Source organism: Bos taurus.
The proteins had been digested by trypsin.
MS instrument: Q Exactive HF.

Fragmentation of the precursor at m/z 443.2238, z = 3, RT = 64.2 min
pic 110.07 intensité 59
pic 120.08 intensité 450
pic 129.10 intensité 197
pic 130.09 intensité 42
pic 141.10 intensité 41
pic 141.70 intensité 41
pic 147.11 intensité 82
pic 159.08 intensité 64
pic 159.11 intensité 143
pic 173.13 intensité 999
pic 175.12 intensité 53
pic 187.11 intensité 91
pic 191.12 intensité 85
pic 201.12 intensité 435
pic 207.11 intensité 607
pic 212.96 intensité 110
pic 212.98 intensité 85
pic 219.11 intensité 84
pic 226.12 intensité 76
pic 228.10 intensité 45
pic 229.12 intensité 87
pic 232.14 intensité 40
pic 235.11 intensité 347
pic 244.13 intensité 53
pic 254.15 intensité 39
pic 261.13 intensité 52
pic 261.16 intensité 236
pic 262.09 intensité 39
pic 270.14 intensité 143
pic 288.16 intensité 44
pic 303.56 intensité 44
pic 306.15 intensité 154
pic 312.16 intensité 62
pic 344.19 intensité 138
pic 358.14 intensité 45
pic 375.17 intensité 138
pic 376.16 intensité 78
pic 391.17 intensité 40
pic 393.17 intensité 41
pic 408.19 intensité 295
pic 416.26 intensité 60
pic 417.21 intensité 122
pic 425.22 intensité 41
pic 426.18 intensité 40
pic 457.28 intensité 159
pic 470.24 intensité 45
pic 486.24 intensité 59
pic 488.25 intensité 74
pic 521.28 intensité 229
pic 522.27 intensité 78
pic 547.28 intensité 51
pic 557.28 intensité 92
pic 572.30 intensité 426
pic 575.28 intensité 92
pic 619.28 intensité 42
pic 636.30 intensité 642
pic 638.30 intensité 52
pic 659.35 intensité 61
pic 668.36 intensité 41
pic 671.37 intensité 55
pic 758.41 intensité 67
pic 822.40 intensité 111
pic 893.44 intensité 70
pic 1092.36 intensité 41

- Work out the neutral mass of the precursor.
  1326.650 Da, from (m/z − 1.00728) × 3.

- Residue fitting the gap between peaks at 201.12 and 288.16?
  For a gap of 87.04, the match is serine (S), with residue mass 87.03.

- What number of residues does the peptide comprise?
  Number of residues: 12.

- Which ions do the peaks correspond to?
  y1 147.11, y2 261.16, y3 408.19, y4 521.28, y5 636.30, y7 822.40, y8 893.44, b2 201.12, b3 288.16, y1-H2O 129.10, y1-NH3 130.09, y2-NH3 244.13, y3-CH4SO 344.19, y3-NH3 391.17, y4-CH4SO 457.28, y5-CH4SO 572.30, y5-NH3 619.28, y6-CH4SO 671.37, y7-CH4SO 758.41, b3-H2O 270.14, b4-H2O 417.21, b5-H2O 488.25, b6-H2O 575.28, a2 173.13, int AS 159.08, int SV-CO 159.11, int SV 187.11, int FA-CO 191.12, int SF-CO 207.11, int FA 219.11, int DL 229.12, int SF 235.11, int LM[Oxidation] 261.13, int M[Oxidation]N 262.09, int SFA 306.15, int LM[Oxidation]N 375.17, int DLM[Oxidation] 376.16, immonium F 120.08

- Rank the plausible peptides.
  SLSFASVDLM[Oxidation]NK
Estimated confidence: 0.99